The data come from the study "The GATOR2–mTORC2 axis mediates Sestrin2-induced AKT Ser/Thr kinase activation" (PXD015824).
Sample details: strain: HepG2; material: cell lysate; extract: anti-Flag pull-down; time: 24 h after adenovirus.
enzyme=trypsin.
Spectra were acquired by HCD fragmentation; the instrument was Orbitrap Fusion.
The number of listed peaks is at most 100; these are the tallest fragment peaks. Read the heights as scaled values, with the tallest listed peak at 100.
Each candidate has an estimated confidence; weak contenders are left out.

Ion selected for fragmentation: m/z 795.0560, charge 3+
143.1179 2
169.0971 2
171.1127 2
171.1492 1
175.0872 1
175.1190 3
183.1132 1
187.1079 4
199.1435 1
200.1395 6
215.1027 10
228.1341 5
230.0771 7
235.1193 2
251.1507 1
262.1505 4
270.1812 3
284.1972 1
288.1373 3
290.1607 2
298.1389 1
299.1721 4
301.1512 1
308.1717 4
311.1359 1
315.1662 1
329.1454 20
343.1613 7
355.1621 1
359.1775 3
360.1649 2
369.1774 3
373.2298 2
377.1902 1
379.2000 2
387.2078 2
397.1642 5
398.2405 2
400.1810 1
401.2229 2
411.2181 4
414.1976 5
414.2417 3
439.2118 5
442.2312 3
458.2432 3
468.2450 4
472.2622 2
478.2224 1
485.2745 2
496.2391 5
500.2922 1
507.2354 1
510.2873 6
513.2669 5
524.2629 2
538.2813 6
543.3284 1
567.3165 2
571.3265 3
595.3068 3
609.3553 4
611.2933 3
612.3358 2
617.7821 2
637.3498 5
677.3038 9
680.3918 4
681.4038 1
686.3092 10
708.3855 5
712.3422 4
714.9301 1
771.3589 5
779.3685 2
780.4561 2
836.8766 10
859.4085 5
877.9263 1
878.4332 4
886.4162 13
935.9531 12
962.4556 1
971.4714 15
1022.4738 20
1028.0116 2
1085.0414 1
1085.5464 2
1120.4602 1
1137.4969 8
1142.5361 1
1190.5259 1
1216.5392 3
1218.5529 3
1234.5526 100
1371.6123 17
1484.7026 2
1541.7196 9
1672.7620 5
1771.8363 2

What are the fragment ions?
[(143.1179, "internal AV-28"), (171.1127, "internal AV"), (171.1492, "internal VV-28"), (175.1190, "y1"), (187.1079, "a2"), (199.1435, "internal VV"), (200.1395, "internal NL-28"), (215.1027, "b2"), (228.1341, "internal NL"), (230.0771, "internal DN"), (235.1193, "internal HP"), (251.1507, "internal LH"), (270.1812, "internal AVV"), (284.1972, "internal LAV"), (288.1373, "internal VMG"), (299.1721, "internal NLA"), (301.1512, "a3"), (308.1717, "internal GLH"), (311.1359, "b3-18"), (329.1454, "b3"), (343.1613, "internal DNL"), (360.1649, "y2-17"), (377.1902, "y2"), (387.2078, "internal VVMG"), (398.2405, "internal NLAV"), (401.2229, "internal AVVM"), (414.1976, "internal DNLA"), (439.2118, "internal MGLH"), (442.2312, "b4"), (485.2745, "a5"), (496.2391, "b5-17"), (507.2354, "y3-17"), (513.2669, "b5"), (524.2629, "y3"), (595.3068, "b6-17"), (611.2933, "y4"), (612.3358, "b6"), (617.7821, "y9^2"), (677.3038, "y10-18^2"), (686.3092, "y10^2"), (712.3422, "y5"), (771.3589, "y12^2"), (836.8766, "y13^2"), (859.4085, "y6"), (877.9263, "b16-18^2"), (878.4332, "b16-17^2"), (886.4162, "y14^2"), (935.9531, "y15^2"), (962.4556, "y16-18^2"), (971.4714, "y16^2"), (1022.4738, "y7"), (1028.0116, "y17^2"), (1085.0414, "y18^2"), (1085.5464, "y18^2+i"), (1137.4969, "y8"), (1142.5361, "y19^2"), (1216.5392, "y9-18"), (1234.5526, "y9"), (1371.6123, "y10"), (1484.7026, "y11"), (1541.7196, "y12"), (1672.7620, "y13"), (1771.8363, "y14")]

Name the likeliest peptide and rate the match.
VDNLAVVMGLHPDYFTSFW(+15.99)R, 99%

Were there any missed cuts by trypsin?
Count: 0.

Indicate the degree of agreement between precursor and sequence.
Referenced to the computed m/z of 795.0562, the error is -0.2 ppm.

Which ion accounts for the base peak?
mz=1234.5526; ion=y9; description=the last 9 residues (PDYFTSFWR), charge 1+